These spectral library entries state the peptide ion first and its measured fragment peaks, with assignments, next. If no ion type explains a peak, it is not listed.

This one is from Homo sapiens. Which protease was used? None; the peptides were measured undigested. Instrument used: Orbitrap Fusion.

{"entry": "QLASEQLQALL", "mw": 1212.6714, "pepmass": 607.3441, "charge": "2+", "moz": [101.071, 132.102, 157.134, 185.129, 214.155, 225.123, 242.150, 245.186, 313.188, 316.224, 370.208, 444.284, 511.252, 529.263, 657.322, 753.381, 770.405, 898.465, 951.489, 969.499, 1082.585], "h": [5, 5, 9, 9, 4, 4, 9, 12, 4, 3, 4, 5, 7, 6, 22, 5, 8, 15, 6, 100, 60], "ion": ["a1+", "y1+", "int LA-CO", "int LA", "a2+", "b2-NH3+", "b2+", "y2+", "b3+", "y3+", "int QLQ", "y4+", "b5-H2O+", "b5+", "b6+", "b7-NH3+", "b7+", "b8+", "b9-H2O+", "b9+", "b10+"]}
Confidence in the match: secure